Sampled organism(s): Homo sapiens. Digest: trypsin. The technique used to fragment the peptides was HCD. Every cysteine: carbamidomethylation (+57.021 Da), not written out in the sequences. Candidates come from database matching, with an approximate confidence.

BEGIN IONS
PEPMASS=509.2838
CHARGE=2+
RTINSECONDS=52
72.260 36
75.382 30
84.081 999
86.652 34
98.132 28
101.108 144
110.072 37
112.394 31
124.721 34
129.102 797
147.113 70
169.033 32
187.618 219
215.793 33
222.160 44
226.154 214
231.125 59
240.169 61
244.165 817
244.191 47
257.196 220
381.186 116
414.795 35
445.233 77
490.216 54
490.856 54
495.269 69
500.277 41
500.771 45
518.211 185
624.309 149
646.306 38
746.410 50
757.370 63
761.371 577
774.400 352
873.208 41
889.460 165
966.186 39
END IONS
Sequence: KKHENHPK 99%
Elemental formula: C44H72N16O12 | Explained intensity: 86% | Cleavages seen: 6 of 7 | From protein: Nucleobindin-2 (NUCB2, P80303) | Position in protein: 212-219 | Residues whose order the peaks leave open: N5-H6
Identified fragments:
K-NH3 immonium: 84.081
a1: 101.108
H immonium: 110.072
y1-H2O: 129.102
y1: 147.113
y2-H2O: 226.154
b2-NH3: 240.169
y2: 244.165
b2: 257.196
y6++: 381.186
y7++: 445.233
y4: 495.269
parent-H2O++: 500.277
parent-NH3++: 500.771
int. HENH: 518.211
y5: 624.309
a6: 746.410
b6-NH3: 757.370
y6: 761.371
b6: 774.400
y7: 889.460